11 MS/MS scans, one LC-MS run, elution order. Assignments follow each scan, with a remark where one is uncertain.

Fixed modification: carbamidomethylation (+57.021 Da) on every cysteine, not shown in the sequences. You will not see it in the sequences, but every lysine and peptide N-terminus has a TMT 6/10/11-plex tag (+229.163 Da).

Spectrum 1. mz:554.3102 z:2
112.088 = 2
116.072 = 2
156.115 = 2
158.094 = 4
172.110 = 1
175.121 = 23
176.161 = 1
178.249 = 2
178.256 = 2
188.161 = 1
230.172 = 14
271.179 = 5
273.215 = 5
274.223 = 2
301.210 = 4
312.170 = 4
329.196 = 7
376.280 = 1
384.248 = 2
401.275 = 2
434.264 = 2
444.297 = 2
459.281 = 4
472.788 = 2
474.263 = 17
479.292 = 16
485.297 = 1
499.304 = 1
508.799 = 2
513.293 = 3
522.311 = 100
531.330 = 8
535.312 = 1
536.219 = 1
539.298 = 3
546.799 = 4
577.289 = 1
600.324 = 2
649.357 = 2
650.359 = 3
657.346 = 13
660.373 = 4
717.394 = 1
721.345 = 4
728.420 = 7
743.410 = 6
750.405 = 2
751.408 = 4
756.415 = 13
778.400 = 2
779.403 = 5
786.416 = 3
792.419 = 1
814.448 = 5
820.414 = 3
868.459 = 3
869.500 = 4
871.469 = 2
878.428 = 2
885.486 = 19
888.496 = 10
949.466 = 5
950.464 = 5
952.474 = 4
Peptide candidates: {"AM(+15.99)ESGVLR": "99%"}
Annotated peaks:
* 522.311 = p-CH4SO++
* 175.121 = y1
* 230.172 = intact tag
* 657.346 = b5-CH4SO
* 756.415 = b6-CH4SO
* 531.330 = y5
* 743.410 = y7-CH4SO
* 271.179 = y2-NH3
* 273.215 = a1
* 869.500 = b7-CH4SO
* 158.094 = y1-NH3
* 660.373 = y6
* 301.210 = b1
* 721.345 = b5
* 820.414 = b6
* 513.293 = b3-CH4SO
* 444.297 = y4
* 112.088 = imm(R-NH3)
* 384.248 = b2-CH4SO
* 600.324 = b4-CH4SO
* 792.419 = a6
* 577.289 = b3

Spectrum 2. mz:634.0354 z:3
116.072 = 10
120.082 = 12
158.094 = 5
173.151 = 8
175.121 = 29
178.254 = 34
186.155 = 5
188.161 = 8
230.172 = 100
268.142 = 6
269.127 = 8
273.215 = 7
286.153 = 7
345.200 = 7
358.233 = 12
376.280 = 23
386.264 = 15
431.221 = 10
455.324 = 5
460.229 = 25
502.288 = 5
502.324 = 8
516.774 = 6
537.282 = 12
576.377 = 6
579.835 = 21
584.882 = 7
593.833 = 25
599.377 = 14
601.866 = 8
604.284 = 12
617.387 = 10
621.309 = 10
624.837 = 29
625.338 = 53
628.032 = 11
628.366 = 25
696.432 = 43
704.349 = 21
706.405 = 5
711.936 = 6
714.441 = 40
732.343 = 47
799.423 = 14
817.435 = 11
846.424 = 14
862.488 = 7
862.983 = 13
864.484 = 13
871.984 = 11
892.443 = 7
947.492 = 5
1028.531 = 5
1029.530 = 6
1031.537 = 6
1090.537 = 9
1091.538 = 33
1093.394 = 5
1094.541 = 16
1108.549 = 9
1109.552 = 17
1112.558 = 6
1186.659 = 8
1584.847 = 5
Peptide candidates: {"DDSGQPKPP(+15.99)QK": "65%", "none of these": "35%"}
Annotated peaks:
* 230.172 = intact tag
* 732.343 = b5
* 696.432 = y4-H2O
* 714.441 = y4
* 460.229 = b2
* 593.833 = b7++
* 628.366 = p-NH3+++
* 376.280 = y1
* 704.349 = a5
* 599.377 = y3-H2O
* 604.284 = b4
* 628.032 = p-H2O+++
* 617.387 = y3
* 1186.659 = b7
* 345.200 = b1
* 584.882 = y6++
* 711.936 = y9-H2O++

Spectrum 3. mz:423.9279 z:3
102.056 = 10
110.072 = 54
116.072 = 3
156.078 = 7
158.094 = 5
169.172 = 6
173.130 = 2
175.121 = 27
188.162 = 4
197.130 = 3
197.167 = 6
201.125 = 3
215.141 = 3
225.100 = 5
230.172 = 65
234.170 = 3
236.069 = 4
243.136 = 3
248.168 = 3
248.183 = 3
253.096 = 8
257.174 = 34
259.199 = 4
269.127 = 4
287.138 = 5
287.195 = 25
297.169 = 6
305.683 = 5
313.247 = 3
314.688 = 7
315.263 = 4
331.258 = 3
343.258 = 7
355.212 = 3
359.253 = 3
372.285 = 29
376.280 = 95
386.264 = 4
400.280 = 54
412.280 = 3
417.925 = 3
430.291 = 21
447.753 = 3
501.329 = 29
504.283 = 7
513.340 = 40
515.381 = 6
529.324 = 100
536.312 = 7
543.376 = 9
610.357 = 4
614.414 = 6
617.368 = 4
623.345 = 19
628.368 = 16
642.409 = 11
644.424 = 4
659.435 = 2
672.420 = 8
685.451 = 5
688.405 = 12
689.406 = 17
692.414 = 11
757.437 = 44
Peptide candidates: {"GIEIDHK": "98%"}
Annotated peaks:
* 529.324 = b3
* 376.280 = y1
* 230.172 = intact tag
* 400.280 = b2
* 110.072 = imm(H)
* 757.437 = b5
* 513.340 = y2
* 257.174 = y2++
* 372.285 = a2
* 501.329 = a3
* 287.195 = b1
* 628.368 = y3
* 642.409 = b4
* 102.056 = imm(E)
* 253.096 = DH internal
* 314.688 = y3++
* 614.414 = a4
* 305.683 = y3-H2O++
* 225.100 = DH-CO internal
* 610.357 = y3-H2O
* 259.199 = a1
* 359.253 = y1-NH3
* 243.136 = IE internal
* 417.925 = p-H2O+++
* 215.141 = IE-CO internal
* 447.753 = b6++

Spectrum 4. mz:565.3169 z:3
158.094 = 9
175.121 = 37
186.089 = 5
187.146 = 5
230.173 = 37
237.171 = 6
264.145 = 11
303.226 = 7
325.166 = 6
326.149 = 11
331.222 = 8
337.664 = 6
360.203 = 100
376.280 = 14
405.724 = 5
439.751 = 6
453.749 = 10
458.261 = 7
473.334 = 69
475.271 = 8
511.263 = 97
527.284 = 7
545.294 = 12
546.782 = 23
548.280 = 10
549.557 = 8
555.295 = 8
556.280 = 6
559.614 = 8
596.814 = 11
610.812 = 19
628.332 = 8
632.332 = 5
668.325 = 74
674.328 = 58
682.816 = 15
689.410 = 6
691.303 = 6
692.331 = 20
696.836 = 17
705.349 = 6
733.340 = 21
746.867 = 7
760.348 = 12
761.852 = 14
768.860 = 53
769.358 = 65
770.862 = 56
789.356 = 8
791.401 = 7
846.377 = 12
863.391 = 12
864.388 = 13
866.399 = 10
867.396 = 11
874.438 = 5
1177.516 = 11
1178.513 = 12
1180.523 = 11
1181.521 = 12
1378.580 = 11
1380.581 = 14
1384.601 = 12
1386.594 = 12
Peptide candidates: {"NNSM(+15.99)VTITDPK": "90%"}
Annotated peaks:
* 473.334 = y2
* 230.173 = intact tag
* 692.331 = b4
* 376.280 = y1
* 545.294 = b3
* 628.332 = b4-CH4SO
* 527.284 = b3-H2O
* 791.401 = b5
* 458.261 = b2
* 237.171 = y2++
* 689.410 = y4
* 874.438 = b6-H2O

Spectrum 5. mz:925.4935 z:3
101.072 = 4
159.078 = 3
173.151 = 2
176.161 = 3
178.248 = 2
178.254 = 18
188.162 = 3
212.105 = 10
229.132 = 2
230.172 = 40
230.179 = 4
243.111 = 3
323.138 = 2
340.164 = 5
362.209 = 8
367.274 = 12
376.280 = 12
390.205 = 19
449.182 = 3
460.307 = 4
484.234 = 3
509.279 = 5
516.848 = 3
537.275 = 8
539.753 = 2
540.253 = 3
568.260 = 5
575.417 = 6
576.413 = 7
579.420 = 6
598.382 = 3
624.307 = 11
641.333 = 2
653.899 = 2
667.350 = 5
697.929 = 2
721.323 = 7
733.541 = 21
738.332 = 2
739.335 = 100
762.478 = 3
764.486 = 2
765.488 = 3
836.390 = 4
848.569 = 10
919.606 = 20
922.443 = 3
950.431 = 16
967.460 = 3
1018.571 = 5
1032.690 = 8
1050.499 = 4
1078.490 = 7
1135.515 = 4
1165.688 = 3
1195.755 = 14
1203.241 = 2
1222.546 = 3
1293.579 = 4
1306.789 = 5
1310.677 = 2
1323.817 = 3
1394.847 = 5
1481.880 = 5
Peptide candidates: {"CFSDPNQGSASAQYIADKK": "99%"}
Annotated peaks:
* 739.335 = b4
* 230.172 = intact tag
* 733.541 = y2
* 919.606 = y4
* 390.205 = b1
* 950.431 = b6
* 1195.755 = y6
* 367.274 = y2++
* 376.280 = y1
* 624.307 = b3
* 848.569 = y3
* 212.105 = PN internal
* 362.209 = a1
* 1032.690 = y5
* 537.275 = b2
* 1078.490 = b7
* 721.323 = b4-H2O
* 340.164 = PNQ internal
* 509.279 = a2
* 1481.880 = y9
* 1306.789 = y7-NH3
* 1018.571 = y15++
* 1394.847 = y8
* 1135.515 = b8
* 836.390 = b5
* 101.072 = imm(Q)
* 460.307 = y4++
* 1050.499 = a7
* 1293.579 = b10
* 1222.546 = b9
* 922.443 = a6
* 598.382 = y6++
* 159.078 = SA internal
* 516.848 = y5++
* 1323.817 = y7
* 243.111 = NQ internal
* 697.929 = y8++
* 653.899 = y7-NH3++

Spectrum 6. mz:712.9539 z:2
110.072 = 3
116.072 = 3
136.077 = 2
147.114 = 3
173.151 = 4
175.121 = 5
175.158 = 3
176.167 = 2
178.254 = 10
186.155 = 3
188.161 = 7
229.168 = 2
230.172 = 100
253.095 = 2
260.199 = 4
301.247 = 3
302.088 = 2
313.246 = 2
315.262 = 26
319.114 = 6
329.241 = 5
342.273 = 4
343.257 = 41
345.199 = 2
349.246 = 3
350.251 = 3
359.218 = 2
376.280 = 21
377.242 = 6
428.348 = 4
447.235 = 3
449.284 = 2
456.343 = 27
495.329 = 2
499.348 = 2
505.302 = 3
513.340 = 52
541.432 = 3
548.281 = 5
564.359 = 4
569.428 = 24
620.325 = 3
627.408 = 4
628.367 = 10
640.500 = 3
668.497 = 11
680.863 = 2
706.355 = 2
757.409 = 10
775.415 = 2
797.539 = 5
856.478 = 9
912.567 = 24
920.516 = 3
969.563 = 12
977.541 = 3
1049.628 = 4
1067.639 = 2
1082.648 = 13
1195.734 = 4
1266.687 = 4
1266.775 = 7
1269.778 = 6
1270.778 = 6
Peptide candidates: {"IILVEDHK": "99%"}
Annotated peaks:
* 230.172 = intact tag
* 513.340 = y2
* 343.257 = b1
* 456.343 = b2
* 315.262 = a1
* 912.567 = b6
* 569.428 = b3
* 376.280 = y1
* 1082.648 = y7
* 969.563 = y6
* 668.497 = b4
* 757.409 = y4
* 628.367 = y3
* 856.478 = y5
* 797.539 = b5
* 428.348 = a2
* 1049.628 = b7
* 541.432 = a3
* 110.072 = imm(H)
* 640.500 = a4
* 495.329 = y2-H2O
* 253.095 = DH internal

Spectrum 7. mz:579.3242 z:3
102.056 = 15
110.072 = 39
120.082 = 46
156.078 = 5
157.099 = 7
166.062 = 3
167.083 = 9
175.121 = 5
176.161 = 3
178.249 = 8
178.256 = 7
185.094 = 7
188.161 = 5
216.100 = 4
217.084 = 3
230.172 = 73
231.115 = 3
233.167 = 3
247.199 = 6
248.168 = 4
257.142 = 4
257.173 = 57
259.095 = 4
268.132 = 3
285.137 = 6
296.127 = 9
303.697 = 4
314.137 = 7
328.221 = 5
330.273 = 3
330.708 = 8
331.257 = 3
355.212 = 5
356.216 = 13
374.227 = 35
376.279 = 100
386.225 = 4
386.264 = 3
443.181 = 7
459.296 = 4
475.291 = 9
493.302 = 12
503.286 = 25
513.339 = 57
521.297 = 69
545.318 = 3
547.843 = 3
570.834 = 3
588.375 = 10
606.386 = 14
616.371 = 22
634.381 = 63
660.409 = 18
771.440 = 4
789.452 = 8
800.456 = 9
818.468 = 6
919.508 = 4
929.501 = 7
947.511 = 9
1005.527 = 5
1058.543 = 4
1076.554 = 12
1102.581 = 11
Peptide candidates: none found

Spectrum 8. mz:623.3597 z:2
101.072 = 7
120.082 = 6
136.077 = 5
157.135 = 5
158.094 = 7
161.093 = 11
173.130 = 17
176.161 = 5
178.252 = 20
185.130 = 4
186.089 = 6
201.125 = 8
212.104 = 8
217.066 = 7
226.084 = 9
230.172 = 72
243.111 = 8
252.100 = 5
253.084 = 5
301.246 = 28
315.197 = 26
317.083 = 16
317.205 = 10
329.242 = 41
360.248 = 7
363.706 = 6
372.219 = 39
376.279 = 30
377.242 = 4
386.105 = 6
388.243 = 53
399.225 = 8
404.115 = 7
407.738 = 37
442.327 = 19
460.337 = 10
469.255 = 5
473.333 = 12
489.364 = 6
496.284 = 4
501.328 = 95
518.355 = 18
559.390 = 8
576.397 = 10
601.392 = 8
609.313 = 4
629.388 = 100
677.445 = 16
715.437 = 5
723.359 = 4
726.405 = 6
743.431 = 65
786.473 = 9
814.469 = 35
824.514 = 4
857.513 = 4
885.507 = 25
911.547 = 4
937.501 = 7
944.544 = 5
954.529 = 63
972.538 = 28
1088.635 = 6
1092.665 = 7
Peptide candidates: {"SALQNAASIAA": "99%"}
Annotated peaks:
* 629.388 = b4
* 501.328 = b3
* 230.172 = intact tag
* 743.431 = b5
* 954.529 = b8-H2O
* 388.243 = b2
* 814.469 = b6
* 972.538 = b8
* 885.507 = b7
* 173.130 = SI-CO internal
* 473.333 = a3
* 161.093 = y2
* 317.205 = b1
* 786.473 = a6
* 243.111 = QN internal
* 601.392 = a4
* 201.125 = SI internal
* 158.094 = NA-CO internal
* 101.072 = imm(Q)
* 360.248 = a2
* 186.089 = NA internal
* 726.405 = b5-NH3
* 715.437 = a5
* 157.135 = AL-CO internal
* 944.544 = a8
* 185.130 = AL internal
* 857.513 = a7

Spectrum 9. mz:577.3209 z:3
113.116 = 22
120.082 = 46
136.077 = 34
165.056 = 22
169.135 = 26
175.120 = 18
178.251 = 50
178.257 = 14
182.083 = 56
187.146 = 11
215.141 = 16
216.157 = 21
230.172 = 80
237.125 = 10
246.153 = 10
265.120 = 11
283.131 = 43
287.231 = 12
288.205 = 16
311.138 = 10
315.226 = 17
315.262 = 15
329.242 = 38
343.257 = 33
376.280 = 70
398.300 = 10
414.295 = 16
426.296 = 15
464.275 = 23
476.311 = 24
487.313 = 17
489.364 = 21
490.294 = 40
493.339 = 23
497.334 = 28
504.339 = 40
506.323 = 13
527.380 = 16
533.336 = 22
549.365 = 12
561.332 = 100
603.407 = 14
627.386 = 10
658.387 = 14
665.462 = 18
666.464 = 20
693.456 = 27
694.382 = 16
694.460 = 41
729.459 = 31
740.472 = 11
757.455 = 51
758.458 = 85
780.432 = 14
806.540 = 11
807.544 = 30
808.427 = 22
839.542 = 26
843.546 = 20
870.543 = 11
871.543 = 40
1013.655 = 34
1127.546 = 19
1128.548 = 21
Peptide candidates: {"VFW(+31.99)NFGDVQK": "90%"}
Annotated peaks:
* 230.172 = intact tag
* 376.280 = y1
* 757.455 = y5-H2O
* 120.082 = imm(F)
* 504.339 = y2
* 329.242 = b1
* 476.311 = b2
* 808.427 = b4
* 1128.548 = b7 iso1
* 1127.546 = b7
* 487.313 = y2-NH3
* 694.382 = b3
* 780.432 = a4
* 603.407 = y3

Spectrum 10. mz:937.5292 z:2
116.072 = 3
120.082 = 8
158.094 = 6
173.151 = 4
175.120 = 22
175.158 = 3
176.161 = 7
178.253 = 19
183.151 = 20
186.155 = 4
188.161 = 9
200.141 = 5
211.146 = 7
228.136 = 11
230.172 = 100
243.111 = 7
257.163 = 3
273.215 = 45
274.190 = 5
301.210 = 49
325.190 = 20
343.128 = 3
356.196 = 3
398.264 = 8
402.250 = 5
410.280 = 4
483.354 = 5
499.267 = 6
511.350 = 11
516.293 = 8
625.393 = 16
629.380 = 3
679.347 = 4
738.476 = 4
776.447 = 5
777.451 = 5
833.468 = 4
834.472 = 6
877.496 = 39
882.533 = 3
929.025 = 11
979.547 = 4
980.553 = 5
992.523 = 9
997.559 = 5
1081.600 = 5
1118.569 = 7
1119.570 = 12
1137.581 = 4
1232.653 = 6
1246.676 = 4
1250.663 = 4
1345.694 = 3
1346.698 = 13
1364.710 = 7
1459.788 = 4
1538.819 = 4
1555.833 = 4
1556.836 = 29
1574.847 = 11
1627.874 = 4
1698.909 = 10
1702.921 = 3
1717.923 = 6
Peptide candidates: not identified

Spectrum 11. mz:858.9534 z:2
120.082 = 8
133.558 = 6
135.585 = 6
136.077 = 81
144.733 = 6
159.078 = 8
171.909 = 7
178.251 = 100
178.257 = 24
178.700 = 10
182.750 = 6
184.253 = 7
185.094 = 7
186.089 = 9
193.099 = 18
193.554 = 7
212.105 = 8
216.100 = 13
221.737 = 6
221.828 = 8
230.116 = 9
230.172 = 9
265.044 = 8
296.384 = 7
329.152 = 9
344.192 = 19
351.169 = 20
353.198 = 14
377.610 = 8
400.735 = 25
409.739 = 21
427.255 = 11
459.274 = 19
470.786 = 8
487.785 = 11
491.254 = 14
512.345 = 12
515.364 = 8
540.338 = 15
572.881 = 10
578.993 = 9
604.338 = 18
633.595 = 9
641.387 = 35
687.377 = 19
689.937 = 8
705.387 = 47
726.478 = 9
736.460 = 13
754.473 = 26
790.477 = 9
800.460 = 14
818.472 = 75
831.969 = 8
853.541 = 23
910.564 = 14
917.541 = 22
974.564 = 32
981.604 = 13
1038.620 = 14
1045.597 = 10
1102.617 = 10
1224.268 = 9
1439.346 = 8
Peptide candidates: {"M(+15.99)NITIVGAGATGGYF": "99%"}
Annotated peaks:
* 136.077 = imm(Y)
* 818.472 = b5
* 705.387 = b4
* 641.387 = b4-CH4SO
* 974.564 = b7
* 754.473 = b5-CH4SO
* 853.541 = b6-CH4SO
* 917.541 = b6
* 687.377 = b4-H2O
* 604.338 = b3
* 540.338 = b3-CH4SO
* 1038.620 = b9-CH4SO
* 910.564 = b7-CH4SO
* 800.460 = b5-H2O
* 491.254 = b2
* 216.100 = TGG internal
* 981.604 = b8-CH4SO
* 427.255 = b2-CH4SO
* 1102.617 = b9
* 1045.597 = b8
* 230.116 = GAT internal
* 186.089 = GAG internal
* 790.477 = a5
* 329.152 = y2
* 230.172 = intact tag
* 120.082 = imm(F)
* 212.105 = GAT-H2O internal

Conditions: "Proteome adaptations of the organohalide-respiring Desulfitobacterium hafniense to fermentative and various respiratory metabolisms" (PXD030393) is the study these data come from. Species: Desulfitobacterium hafniense DCB-2. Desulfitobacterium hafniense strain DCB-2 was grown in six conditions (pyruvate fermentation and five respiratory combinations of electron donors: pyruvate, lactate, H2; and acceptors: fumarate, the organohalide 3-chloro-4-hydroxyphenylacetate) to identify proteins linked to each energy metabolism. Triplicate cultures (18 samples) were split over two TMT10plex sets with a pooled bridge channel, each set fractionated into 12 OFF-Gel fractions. Sample details: strain: DCB-2; material: cells; extract: OFF-Gel peptide fraction; fraction: 06. The protease here was trypsin. Instrument: Orbitrap Fusion Lumos; fragmentation: HCD.